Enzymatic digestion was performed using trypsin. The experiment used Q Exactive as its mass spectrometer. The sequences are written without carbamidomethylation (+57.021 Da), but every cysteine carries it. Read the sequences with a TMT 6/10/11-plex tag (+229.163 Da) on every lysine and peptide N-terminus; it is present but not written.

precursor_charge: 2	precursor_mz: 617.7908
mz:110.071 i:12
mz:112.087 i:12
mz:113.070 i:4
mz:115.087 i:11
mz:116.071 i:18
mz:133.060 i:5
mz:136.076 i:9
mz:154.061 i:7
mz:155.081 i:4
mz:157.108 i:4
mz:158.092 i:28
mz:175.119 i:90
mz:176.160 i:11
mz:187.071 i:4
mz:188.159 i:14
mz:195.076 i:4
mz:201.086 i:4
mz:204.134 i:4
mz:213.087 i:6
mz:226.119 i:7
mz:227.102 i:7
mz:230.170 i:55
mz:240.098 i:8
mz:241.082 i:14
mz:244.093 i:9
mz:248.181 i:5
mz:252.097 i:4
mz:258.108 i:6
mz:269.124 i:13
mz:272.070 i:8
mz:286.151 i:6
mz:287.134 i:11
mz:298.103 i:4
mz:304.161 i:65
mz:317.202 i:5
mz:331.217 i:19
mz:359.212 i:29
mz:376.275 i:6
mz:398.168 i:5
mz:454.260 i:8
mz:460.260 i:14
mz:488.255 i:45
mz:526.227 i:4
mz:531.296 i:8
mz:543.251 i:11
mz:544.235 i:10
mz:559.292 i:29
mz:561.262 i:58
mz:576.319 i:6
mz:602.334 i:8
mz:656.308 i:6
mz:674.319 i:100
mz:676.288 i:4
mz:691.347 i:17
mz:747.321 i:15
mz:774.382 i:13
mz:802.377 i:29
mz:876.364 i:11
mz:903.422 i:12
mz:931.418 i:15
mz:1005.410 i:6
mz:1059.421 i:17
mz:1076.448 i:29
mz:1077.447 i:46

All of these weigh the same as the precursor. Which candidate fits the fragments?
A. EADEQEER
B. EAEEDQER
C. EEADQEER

C; EEADQEER.

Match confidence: very strong
Peak annotations:
- 112.087: R-NH3 immonium
- 157.108: y1-H2O
- 158.092: y1-NH3
- 175.119: y1
- 187.071: AD internal
- 201.086: EA internal
- 230.170: intact tag
- 240.098: QE-H2O internal
- 244.093: DQ internal
- 258.108: QE internal
- 286.151: y2-H2O
- 287.134: y2-NH3
- 304.161: y2
- 331.217: a1
- 359.212: b1
- 460.260: a2
- 488.255: b2
- 531.296: a3
- 543.251: y4-H2O
- 544.235: y4-NH3
- 559.292: b3
- 561.262: y4
- 656.308: b4-H2O
- 674.319: b4
- 676.288: y5
- 747.321: y6
- 774.382: a5
- 802.377: b5
- 876.364: y7
- 903.422: a6
- 931.418: b6